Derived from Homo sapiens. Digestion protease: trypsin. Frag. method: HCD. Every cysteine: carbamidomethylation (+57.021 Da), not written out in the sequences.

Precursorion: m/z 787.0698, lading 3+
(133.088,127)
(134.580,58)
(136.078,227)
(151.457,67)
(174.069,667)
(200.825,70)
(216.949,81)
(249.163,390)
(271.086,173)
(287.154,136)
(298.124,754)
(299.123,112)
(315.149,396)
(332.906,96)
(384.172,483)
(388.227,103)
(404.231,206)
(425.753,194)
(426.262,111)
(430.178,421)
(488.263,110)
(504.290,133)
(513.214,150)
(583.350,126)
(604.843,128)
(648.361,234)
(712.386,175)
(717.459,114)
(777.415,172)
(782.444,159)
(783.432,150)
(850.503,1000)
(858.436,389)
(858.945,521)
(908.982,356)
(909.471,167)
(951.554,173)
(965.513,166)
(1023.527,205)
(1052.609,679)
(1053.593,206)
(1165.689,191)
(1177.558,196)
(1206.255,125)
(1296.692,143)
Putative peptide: (carb)-LWSLTYEEELTTPLHVAASR, fairly confident, 90%
Modified residues: carbamylation on the N-terminus | Theoretical neutral mass: 2358.1856 Da | Matched intensity: 40% | Protein: Ankyrin repeat and SOCS box protein 10 (ASB10, Q8WXI3) | Residues: 107-126 | Organism: Homo sapiens | Residues whose order the peaks leave open: L1-S3, Y6-E7, P13-V16, A17-R20
Assignments:
| m/z | ion |
|---|---|
| 404.231 | y4 |
| 850.503 | y8 |
| 425.753 | y8^2 |
| 951.554 | y9 |
| 1052.609 | y10 |
| 1165.689 | y11 |
| 583.350 | y11^2 |
| 712.386 | y13^2 |
| 858.436 | y15^2 |
| 908.982 | y16^2 |
| 965.513 | y17^2 |
| 136.078 | imm Y |
| 858.945 | y15^2+i |